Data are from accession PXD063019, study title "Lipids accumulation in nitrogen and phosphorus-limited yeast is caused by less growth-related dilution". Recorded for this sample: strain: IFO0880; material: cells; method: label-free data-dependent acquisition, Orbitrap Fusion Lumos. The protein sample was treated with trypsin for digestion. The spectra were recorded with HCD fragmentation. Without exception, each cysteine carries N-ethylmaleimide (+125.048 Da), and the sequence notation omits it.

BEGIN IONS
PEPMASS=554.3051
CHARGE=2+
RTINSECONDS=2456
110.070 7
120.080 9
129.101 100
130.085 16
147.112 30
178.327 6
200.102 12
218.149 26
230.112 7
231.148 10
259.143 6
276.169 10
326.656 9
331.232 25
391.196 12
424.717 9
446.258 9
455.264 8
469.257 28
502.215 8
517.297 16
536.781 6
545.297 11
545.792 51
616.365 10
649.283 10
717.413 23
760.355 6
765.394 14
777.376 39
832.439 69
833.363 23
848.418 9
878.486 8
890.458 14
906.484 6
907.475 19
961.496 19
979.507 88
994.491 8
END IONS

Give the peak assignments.
| m/z | ion |
|---|---|
| 120.080 | Imm-F |
| 129.101 | y1-H2O |
| 130.085 | y1-NH3 |
| 147.112 | y1 |
| 218.149 | y2 |
| 259.143 | b2-NH3 |
| 276.169 | b2 |
| 331.232 | y3 |
| 391.196 | b3 |
| 446.258 | y4 |
| 517.297 | y5 |
| 545.297 | precursor-H2O^2 |
| 545.792 | precursor-NH3^2 |
| 616.365 | y6 |
| 717.413 | y7 |
| 760.355 | b7-NH3 |
| 777.376 | b7 |
| 832.439 | y8 |
| 890.458 | b8 |
| 961.496 | b9 |
| 979.507 | y9 |

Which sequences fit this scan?
1. KFDTVADIAK (99%)

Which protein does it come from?
fumarate reductase (NADH) (Rt10032_c21g6516, A0A511KQ49, Rhodotorula toruloides), residues 334 to 343 (other genes whose proteins hold it: 5).

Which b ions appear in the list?
b2, b3, b7, b8 and b9.

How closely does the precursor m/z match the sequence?
A theoretical m/z of 554.3059 puts the error at -1.4 ppm.

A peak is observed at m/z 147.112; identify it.
The ion observed at m/z 147.112 is y1. It represents the last residue (K), charge 1+.